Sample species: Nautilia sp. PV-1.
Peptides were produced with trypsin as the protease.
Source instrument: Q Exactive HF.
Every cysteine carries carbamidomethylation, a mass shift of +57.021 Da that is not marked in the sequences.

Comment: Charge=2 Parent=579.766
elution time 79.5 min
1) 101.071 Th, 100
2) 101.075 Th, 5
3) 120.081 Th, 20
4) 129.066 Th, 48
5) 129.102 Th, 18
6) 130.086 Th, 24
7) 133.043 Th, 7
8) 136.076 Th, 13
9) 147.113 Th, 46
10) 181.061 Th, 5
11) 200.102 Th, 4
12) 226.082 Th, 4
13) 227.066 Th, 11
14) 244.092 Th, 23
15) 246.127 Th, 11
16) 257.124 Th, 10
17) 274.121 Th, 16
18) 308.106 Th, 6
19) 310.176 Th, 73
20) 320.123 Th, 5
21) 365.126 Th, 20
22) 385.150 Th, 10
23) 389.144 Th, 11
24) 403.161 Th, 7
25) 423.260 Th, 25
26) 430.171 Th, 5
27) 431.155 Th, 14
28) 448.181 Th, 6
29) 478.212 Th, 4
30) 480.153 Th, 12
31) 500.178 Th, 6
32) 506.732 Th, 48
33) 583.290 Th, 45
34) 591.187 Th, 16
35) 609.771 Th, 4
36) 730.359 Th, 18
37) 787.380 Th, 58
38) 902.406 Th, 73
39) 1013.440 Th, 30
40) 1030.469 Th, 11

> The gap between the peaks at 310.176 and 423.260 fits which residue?
A residue mass of 113.084, that of leucine or isoleucine (L/I), matches the observed gap of 113.084.

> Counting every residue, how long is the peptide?
The peptide is 10 residues long.

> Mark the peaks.
a2 101.071
Imm-F 120.081
b2 129.066
y1-H2O 129.102
y1-NH3 130.086
Imm-C(cam) 133.043
Imm-Y 136.076
y1 147.113
internal EN-H2O 226.082
internal EN 244.092
internal CL-CO 246.127
internal CL 274.121
internal FC 308.106
y2 310.176
internal GFC 365.126
y3 423.260
internal ENGF 448.181
internal GFCL 478.212
y8-H2O²⁺ 506.732
y4 583.290
y5 730.359
y6 787.380
y8-NH3 1013.440
y8 1030.469

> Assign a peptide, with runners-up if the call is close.
GAENGFCLYK (almost certain)

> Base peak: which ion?
The ion at m/z 101.071 is a2, corresponding to the first 2 residues (GA), charge 1+, minus CO.

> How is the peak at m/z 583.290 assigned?
The identity of the m/z 583.290 peak is y4: the last 4 residues (CLYK), charge 1+.

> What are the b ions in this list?
b2.